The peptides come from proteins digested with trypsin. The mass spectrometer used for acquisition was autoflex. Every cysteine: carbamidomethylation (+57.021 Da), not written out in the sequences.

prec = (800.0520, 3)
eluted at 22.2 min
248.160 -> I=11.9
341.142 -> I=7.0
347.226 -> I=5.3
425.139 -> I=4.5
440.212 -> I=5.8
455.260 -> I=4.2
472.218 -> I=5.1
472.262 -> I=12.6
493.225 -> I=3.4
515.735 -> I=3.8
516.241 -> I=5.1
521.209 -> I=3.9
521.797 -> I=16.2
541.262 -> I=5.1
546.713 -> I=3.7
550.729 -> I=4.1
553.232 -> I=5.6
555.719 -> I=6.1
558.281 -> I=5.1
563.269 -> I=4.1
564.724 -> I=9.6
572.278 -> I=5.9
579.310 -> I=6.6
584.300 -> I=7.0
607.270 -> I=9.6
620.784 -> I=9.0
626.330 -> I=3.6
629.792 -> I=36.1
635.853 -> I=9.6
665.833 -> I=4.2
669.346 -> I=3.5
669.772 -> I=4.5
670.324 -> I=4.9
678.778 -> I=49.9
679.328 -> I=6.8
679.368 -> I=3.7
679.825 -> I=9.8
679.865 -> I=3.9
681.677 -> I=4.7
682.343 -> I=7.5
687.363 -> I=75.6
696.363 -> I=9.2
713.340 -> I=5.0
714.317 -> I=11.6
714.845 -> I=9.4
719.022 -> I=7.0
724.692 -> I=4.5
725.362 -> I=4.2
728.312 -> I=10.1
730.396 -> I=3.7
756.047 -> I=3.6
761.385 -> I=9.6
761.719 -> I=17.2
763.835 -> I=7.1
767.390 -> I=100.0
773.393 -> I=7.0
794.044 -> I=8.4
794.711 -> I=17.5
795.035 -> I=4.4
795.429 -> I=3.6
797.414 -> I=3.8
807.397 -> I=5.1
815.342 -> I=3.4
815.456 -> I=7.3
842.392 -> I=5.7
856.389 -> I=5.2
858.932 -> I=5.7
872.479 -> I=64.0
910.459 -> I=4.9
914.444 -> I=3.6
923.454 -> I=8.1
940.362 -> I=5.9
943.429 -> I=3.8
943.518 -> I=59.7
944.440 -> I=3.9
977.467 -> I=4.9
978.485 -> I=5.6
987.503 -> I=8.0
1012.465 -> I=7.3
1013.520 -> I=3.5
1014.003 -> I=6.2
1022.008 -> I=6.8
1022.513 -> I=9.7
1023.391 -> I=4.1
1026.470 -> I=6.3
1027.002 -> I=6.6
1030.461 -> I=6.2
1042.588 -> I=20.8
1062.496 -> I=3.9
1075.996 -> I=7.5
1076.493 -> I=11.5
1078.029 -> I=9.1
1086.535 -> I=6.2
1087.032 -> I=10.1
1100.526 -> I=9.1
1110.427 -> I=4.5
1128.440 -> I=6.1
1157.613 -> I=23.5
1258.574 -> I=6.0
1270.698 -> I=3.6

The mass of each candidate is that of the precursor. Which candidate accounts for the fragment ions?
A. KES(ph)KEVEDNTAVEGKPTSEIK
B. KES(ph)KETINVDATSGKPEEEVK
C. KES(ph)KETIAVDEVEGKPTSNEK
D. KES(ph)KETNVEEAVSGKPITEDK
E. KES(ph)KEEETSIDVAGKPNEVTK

KES(ph)KEEETSIDVAGKPNEVTK, listed as E. b and y ions matched: 6 for A, 6 for B, 5 for C, 5 for D and 28 for E.

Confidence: 99%
Matched peaks: y2 (248.160); y3 (347.226); y6 (687.363); y7 (815.456); y8 (872.479); y9 (943.518); y9++ (472.262); y10 (1042.588); y10++ (521.797); y11 (1157.613); y11++ (579.310); y12 (1270.698); y12++ (635.853); y13++ (679.368); y16++ (858.932); y17++ (923.454); y18++ (987.503); b3 (425.139); b4 (553.232); b7 (940.362); b8++ (521.209); b9 (1128.440); b9++ (564.724); b11++ (678.778); b12++ (728.312); b13++ (763.835); b15++ (856.389); b19++ (1075.996); y6-H2O (669.346); y17-H2O++ (914.444); y19-H3PO4++ (1022.008); y19-NH3++ (1062.496); y20-H3PO4++ (1086.535); b4-H3PO4 (455.260); b5-H3PO4 (584.300); b6-H3PO4 (713.340); b7-H3PO4 (842.392); b8-H3PO4 (943.429); b8-H2O (1023.391); b8-H3PO4++ (472.218); b9-H3PO4 (1030.461); b9-H2O (1110.427); b9-H3PO4++ (515.735); b9-H2O++ (555.719); b10-H3PO4++ (572.278); b11-H3PO4 (1258.574); b11-H3PO4++ (629.792); b11-H2O++ (669.772); b12-H3PO4++ (679.328); b13-H3PO4++ (714.845); b15-H3PO4++ (807.397); b18-H3PO4++ (977.467); b19-H3PO4++ (1027.002); precursor-H3PO4+++ (767.390); precursor-H2O+++ (794.044); int. PNE (341.142); int. PNEV (440.212); int. PNEVT (541.262); b12-H3PO4++ iso1 (679.825); y13++ iso1 (679.865); b8-H3PO4 iso1 (944.440); y19-H3PO4++ iso1 (1022.513); b19++ iso1 (1076.493); y20-H3PO4++ iso1 (1087.032)